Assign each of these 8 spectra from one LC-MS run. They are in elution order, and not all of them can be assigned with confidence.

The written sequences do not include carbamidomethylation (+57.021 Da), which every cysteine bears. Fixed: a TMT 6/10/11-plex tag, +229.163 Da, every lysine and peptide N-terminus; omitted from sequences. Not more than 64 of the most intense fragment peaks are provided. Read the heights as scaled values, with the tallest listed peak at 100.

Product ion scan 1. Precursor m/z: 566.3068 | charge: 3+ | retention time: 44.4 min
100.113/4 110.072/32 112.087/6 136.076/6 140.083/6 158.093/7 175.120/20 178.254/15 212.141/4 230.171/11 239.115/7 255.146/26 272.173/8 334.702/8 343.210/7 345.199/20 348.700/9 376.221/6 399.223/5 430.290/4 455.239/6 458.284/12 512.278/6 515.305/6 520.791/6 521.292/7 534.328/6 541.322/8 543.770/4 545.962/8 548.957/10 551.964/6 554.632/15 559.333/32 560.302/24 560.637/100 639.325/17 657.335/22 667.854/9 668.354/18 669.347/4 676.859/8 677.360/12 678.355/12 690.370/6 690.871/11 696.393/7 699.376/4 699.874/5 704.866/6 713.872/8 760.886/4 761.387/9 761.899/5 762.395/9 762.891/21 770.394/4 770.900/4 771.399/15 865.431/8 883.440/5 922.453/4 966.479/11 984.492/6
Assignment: DLTHTSRP(ox)SNAPR (70%) / something else (30%)
Fragment matches: [(175.120, "y1"), (272.173, "y2"), (343.210, "y3"), (657.335, "y6"), (676.859, "y12^2"), (345.199, "b1"), (458.284, "b2"), (559.333, "b3"), (696.393, "b4"), (348.700, "b4^2"), (399.223, "b5^2"), (520.791, "b7^2"), (761.899, "b12^2"), (158.093, "y1-NH3"), (255.146, "y2-NH3"), (639.325, "y6-H2O"), (883.440, "y8-NH3"), (984.492, "y9-NH3"), (667.854, "y12-H2O^2"), (541.322, "b3-H2O"), (512.278, "b7-NH3^2"), (430.290, "a2"), (560.302, "parent-H2O^3"), (239.115, "int TH"), (110.072, "Imm-H"), (112.087, "Imm-R-NH3"), (230.171, "tag ion"), (521.292, "b7^2+i"), (677.360, "y12^2+i"), (762.395, "b12^2+i")]

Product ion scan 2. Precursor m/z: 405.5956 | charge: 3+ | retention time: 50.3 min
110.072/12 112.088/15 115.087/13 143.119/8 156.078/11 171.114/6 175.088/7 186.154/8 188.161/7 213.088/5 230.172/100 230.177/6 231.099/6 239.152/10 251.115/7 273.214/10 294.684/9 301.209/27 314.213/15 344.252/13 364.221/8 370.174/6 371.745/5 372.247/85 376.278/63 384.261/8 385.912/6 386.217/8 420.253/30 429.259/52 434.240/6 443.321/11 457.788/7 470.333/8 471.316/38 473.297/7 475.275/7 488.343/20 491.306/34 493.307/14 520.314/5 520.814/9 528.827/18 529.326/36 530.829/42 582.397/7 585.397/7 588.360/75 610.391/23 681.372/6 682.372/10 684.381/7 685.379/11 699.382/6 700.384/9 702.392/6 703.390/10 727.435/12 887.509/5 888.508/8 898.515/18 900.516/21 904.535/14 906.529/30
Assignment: AAVRPDK (99%)
Share of listed intensity explained: 54%
Bonds covered: 6 of 6
Protein match: Bifunctional protein FolD 2 (folD2, Q24UZ7)
Protein positions: 110-116
Taxon: Desulfitobacterium hafniense
Fragment matches: [(376.278, "y1"), (491.306, "y2"), (588.360, "y3"), (294.684, "y3^2"), (457.788, "y6^2"), (301.209, "b1"), (372.247, "b2"), (471.316, "b3"), (314.213, "b4^2"), (420.253, "b6^2"), (473.297, "y2-H2O"), (727.435, "y4-NH3"), (364.221, "y4-NH3^2"), (610.391, "b4-NH3"), (273.214, "a1"), (344.252, "a2"), (443.321, "a3"), (143.119, "int AV-CO"), (171.114, "int AV"), (213.088, "int PD"), (112.088, "Imm-R-NH3"), (230.172, "tag ion")]

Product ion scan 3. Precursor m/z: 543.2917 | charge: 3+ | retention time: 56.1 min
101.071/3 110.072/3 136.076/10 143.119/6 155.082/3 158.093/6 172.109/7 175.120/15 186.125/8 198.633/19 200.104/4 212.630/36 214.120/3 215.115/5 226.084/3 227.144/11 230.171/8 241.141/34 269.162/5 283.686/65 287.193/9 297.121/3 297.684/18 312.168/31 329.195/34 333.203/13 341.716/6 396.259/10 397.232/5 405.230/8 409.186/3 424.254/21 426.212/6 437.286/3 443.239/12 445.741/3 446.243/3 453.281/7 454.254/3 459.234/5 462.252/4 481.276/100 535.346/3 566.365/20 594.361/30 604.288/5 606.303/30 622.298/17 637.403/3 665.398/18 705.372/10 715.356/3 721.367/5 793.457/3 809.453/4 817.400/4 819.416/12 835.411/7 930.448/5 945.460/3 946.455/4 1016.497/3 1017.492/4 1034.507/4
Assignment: unknown

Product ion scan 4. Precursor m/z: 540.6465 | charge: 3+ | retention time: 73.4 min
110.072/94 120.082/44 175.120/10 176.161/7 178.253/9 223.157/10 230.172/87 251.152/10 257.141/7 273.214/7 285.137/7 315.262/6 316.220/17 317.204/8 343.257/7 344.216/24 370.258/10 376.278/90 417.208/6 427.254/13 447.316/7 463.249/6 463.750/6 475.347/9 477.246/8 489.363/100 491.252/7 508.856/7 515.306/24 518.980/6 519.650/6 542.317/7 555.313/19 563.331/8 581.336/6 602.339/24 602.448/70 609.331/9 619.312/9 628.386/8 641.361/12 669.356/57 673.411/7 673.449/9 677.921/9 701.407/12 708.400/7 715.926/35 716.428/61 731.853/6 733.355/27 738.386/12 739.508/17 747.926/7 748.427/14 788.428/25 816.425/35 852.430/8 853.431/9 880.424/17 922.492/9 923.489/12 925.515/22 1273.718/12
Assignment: NM(ox)QNFHLLK isolated at M+1 (99%)
Share of listed intensity explained: 63%
Bonds covered: 8 of 8
Protein match: Phospho-2-dehydro-3-deoxyheptonate aldolase (Dhaf_1152, B8G0Z6)
Protein positions: 119-127
Taxon: Desulfitobacterium hafniense
Fragment matches: [(376.278, "y1"), (489.363, "y2"), (602.448, "y3"), (739.508, "y4"), (370.258, "y4^2"), (344.216, "b1"), (491.252, "b2"), (619.312, "b3"), (733.355, "b4"), (880.424, "b5"), (427.254, "b2-CH4SO"), (555.313, "b3-CH4SO"), (669.356, "b4-CH4SO"), (816.425, "b5-CH4SO"), (316.220, "a1"), (852.430, "a5"), (518.980, "parent-CH4SO^3"), (223.157, "int HL-CO"), (251.152, "int HL"), (257.141, "int FH-CO"), (285.137, "int FH"), (110.072, "Imm-H"), (120.082, "Imm-F"), (230.172, "tag ion"), (853.431, "a5+i")]

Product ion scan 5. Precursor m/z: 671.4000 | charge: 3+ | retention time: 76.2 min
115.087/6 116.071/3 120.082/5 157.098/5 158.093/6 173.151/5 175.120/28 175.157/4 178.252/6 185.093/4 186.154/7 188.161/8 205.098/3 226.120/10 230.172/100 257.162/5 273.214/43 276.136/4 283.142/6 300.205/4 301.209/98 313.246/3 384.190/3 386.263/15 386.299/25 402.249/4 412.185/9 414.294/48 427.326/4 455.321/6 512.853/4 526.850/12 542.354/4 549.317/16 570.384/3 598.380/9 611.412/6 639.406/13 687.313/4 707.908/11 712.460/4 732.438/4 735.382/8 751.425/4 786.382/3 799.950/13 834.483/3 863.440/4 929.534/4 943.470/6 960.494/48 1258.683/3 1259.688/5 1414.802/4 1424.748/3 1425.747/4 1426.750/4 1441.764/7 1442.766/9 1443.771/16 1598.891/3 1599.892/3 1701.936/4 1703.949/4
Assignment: AIPSPKPQGEFGAVR (99%)
Share of listed intensity explained: 80%
Bonds covered: 11 of 14
Protein match: Molybdopterin oxidoreductase (Dhaf_3471, B8FQ28)
Protein positions: 445-459
Taxon: Desulfitobacterium hafniense
Fragment matches: [(175.120, "y1"), (402.249, "y4"), (549.317, "y5"), (735.382, "y7"), (863.440, "y8"), (960.494, "y9"), (1414.802, "y11"), (707.908, "y11^2"), (751.425, "y12^2"), (1598.891, "y13"), (799.950, "y13^2"), (301.209, "b1"), (414.294, "b2"), (598.380, "b4"), (526.850, "b6^2"), (639.406, "b8^2"), (732.438, "b10^2"), (834.483, "b12^2"), (158.093, "y1-NH3"), (257.162, "y2-NH3"), (943.470, "y9-NH3"), (273.214, "a1"), (386.299, "a2"), (570.384, "a4"), (157.098, "int PS-CO"), (185.093, "int PS"), (205.098, "int FG"), (226.120, "int PQ"), (276.136, "int FGA"), (283.142, "int PQG"), (412.185, "int PQGE"), (427.326, "int PK-CO"), (455.321, "int PK"), (542.354, "int SPK"), (120.082, "Imm-F"), (230.172, "tag ion"), (1599.892, "y13+i")]

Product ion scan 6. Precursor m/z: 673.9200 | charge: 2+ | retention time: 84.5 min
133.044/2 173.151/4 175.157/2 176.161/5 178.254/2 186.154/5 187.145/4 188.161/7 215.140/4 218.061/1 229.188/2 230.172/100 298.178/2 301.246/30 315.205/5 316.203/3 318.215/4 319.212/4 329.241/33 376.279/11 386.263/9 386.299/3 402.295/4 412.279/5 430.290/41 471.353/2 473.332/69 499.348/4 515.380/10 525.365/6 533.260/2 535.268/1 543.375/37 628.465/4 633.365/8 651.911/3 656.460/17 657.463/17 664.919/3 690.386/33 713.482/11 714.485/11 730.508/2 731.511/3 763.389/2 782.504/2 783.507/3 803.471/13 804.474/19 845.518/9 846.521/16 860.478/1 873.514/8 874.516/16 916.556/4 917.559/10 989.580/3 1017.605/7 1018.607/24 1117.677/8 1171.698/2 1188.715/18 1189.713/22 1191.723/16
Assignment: VTLIGCPK isolated at M+1 (90%)
Share of listed intensity explained: 79%
Bonds covered: 7 of 7
Protein match: 4Fe-4S ferredoxin iron-sulfur binding domain protein (Dhaf_0675, B8FVV4)
Protein positions: 172-179
Taxon: Desulfitobacterium hafniense
Fragment matches: [(376.279, "y1"), (473.332, "y2"), (633.365, "y3"), (690.386, "y4"), (803.471, "y5"), (916.556, "y6"), (1017.605, "y7"), (329.241, "b1"), (430.290, "b2"), (543.375, "b3"), (656.460, "b4"), (713.482, "b5"), (873.514, "b6"), (412.279, "b2-H2O"), (525.365, "b3-H2O"), (301.246, "a1"), (402.295, "a2"), (515.380, "a3"), (628.465, "a4"), (845.518, "a6"), (187.145, "int TL-CO"), (215.140, "int TL"), (218.061, "int GC"), (133.044, "Imm-C(cam)"), (230.172, "tag ion"), (657.463, "b4+i"), (714.485, "b5+i"), (804.474, "y5+i"), (846.521, "a6+i"), (874.516, "b6+i"), (917.559, "y6+i"), (1018.607, "y7+i")]

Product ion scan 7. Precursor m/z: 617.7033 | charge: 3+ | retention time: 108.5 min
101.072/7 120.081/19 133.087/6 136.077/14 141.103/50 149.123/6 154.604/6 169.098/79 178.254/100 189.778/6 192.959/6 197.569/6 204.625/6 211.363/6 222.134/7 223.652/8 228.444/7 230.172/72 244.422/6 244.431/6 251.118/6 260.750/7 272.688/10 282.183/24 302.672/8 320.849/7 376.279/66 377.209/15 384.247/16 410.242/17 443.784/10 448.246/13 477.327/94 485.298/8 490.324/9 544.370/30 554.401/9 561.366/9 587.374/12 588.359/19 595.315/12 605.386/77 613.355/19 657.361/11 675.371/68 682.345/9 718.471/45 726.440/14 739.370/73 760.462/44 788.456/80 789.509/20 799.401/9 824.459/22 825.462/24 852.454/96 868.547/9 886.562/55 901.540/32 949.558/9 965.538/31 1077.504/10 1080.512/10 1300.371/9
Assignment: M(ox)AFSGLIPALQTK (99%)
Share of listed intensity explained: 73%
Bonds covered: 12 of 12
Protein match: Extracellular solute-binding protein family 3 (Dhaf_3796, B8FRQ2)
Protein positions: 89-101
Taxon: Desulfitobacterium hafniense
Fragment matches: [(376.279, "y1"), (477.327, "y2"), (605.386, "y3"), (718.471, "y4"), (789.509, "y5"), (886.562, "y6"), (443.784, "y6^2"), (377.209, "b1"), (448.246, "b2"), (595.315, "b3"), (682.345, "b4"), (739.370, "b5"), (852.454, "b6"), (965.538, "b7"), (587.374, "y3-H2O"), (588.359, "y3-NH3"), (868.547, "y6-H2O"), (384.247, "b2-CH4SO"), (675.371, "b5-CH4SO"), (788.456, "b6-CH4SO"), (901.540, "b7-CH4SO"), (824.459, "a6"), (141.103, "int PA-CO"), (169.098, "int PA"), (282.183, "int IPA"), (410.242, "int PALQ"), (101.072, "Imm-Q"), (120.081, "Imm-F"), (230.172, "tag ion"), (825.462, "a6+i")]

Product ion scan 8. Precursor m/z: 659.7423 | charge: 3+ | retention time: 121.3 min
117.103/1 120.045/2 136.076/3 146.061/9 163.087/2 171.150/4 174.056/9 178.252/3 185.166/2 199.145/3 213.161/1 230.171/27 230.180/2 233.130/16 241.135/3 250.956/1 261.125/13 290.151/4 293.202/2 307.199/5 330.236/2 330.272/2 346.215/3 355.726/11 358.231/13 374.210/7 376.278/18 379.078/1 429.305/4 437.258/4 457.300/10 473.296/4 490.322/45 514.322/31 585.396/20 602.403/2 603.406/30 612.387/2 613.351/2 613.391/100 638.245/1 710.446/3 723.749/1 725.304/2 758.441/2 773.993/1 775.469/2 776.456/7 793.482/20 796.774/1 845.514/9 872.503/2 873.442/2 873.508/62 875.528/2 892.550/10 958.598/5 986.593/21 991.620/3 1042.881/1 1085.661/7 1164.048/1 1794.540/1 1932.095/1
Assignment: QVGVPYIVVW(kyn)LNK (90%)
Share of listed intensity explained: 86%
Bonds covered: 12 of 12
Protein match: Elongation factor Tu (tuf, B8G1W4)
Protein positions: 125-137
Taxon: Desulfitobacterium hafniense
Fragment matches: [(376.278, "y1"), (490.322, "y2"), (603.406, "y3"), (793.482, "y4"), (892.550, "y5"), (991.620, "y6"), (358.231, "b1"), (457.300, "b2"), (514.322, "b3"), (613.391, "b4"), (710.446, "b5"), (873.508, "b6"), (986.593, "b7"), (1085.661, "b8"), (473.296, "y2-NH3"), (585.396, "y3-H2O"), (775.469, "y4-H2O"), (776.456, "y4-NH3"), (875.528, "y5-NH3"), (330.236, "a1"), (429.305, "a2"), (845.514, "a6"), (958.598, "a7"), (171.150, "int VV-CO"), (185.166, "int IV-CO"), (199.145, "int VV"), (213.161, "int IV"), (233.130, "int PY-CO"), (261.125, "int PY"), (290.151, "int VW(kyn)"), (374.210, "int PYI"), (136.076, "Imm-Y"), (230.171, "tag ion")]

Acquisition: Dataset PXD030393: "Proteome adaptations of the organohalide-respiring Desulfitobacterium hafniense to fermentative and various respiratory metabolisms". Species sampled: Desulfitobacterium hafniense DCB-2. Sample conditions: strain: DCB-2; material: cells; extract: OFF-Gel peptide fraction; fraction: 12. The proteins underwent trypsin digestion. The mass spectrometer used was Orbitrap Fusion Lumos, with HCD as the fragmentation method.